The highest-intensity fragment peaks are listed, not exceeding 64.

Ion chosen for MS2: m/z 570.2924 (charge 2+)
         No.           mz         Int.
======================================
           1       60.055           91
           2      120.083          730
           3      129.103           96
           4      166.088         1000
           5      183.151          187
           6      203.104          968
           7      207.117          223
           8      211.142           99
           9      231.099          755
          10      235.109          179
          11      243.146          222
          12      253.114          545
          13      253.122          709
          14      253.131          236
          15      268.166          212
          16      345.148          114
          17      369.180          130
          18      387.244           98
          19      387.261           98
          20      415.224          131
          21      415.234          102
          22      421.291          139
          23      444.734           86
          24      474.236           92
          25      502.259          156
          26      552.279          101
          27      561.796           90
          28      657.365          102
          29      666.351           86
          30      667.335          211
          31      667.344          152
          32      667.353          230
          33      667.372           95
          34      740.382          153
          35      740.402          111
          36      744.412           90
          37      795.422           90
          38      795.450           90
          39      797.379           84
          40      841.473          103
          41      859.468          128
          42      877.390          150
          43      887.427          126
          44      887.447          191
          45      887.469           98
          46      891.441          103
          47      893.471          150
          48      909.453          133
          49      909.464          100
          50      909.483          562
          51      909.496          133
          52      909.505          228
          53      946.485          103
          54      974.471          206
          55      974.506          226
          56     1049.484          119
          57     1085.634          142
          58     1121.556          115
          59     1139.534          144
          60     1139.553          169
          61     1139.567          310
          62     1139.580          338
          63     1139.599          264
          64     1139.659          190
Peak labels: 166.09: y1 +F, 253.12: y2 +S, 667.34: y6, 795.45: y7 +K, 909.48: y8 +N, 231.10: b2 +TE, 345.15: b3 +N, 740.40: b7, 887.47: b8 +F, 974.51: b9 +S, 235.11: y2-18, 552.28: b5-18, 666.35: b6-17, 203.10: a2, 859.47: a8, 561.80: precursor-17^2, 1139.58: precursor, 183.15: int PL-28, 211.14: int PL, 243.15: int NK, 268.17: int PLG, 415.23: int PLGF, 120.08: immonium F
Interpretation: TENKPLGFSF 99%
PTMs: none
Elemental formula: C53H78N12O16
Calculated mass: 1138.5659 Da
Mass error: +3.8 ppm
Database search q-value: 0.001
Species: Homo sapiens
Residues whose order the peaks leave open: T1-E2, P5-G7

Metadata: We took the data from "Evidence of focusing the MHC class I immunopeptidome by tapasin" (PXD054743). The sample originates from Homo sapiens. Sample conditions: strain: LCL 721.220; material: B-lymphoblast cell line; genotype: HLA-B*44:05 W147A mutant with tapasin; extract: MHC class I immunoaffinity purified peptides, acid eluted; fraction: 4. Which protease was used? None; the peptides were measured undigested. Run on TripleTOF 5600.